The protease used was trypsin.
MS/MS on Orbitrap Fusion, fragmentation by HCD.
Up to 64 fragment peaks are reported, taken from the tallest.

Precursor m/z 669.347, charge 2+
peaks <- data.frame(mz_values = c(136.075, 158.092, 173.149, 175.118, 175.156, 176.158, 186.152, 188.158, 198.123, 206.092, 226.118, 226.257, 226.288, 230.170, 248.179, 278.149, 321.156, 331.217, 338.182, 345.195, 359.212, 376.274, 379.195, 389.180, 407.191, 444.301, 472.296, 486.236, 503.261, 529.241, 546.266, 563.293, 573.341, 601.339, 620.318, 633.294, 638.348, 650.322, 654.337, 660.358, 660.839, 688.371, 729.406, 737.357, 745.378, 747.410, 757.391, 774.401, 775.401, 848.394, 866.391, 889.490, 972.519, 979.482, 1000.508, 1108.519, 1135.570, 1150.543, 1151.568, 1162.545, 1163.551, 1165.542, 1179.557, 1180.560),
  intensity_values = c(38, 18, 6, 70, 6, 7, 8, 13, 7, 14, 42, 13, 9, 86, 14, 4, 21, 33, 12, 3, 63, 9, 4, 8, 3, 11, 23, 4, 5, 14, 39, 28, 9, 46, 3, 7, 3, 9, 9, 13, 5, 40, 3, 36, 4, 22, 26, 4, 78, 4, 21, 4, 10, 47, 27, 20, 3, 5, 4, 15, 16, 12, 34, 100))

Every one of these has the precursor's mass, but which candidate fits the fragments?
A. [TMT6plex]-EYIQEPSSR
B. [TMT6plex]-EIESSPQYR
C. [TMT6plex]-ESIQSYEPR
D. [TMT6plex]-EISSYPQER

(B)
b and y ions that find a matching peak: 3 for A, 13 for B, 3 for C and 5 for D.

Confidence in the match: 99%
Fragment ions: 136.075 [immonium Y], 158.092 [y(1)-NH3], 175.118 [y(1)], 198.123 [int(PQ-CO)], 226.118 [int(PQ)], 230.170 [tag ion], 321.156 [y(2)-NH3], 331.217 [a(1)], 338.182 [y(2)], 359.212 [b(1)], 389.180 [int(PQY)], 444.301 [a(2)], 472.296 [b(2)], 546.266 [y(4)-NH3], 563.293 [y(4)], 573.341 [a(3)], 601.339 [b(3)], 633.294 [y(5)-NH3], 650.322 [y(5)], 660.839 [precursor-NH3++], 688.371 [b(4)], 737.357 [y(6)], 747.410 [a(5)], 757.391 [b(5)-H2O], 775.401 [b(5)], 848.394 [y(7)-H2O], 866.391 [y(7)], 972.519 [a(7)], 979.482 [y(8)], 1000.508 [b(7)]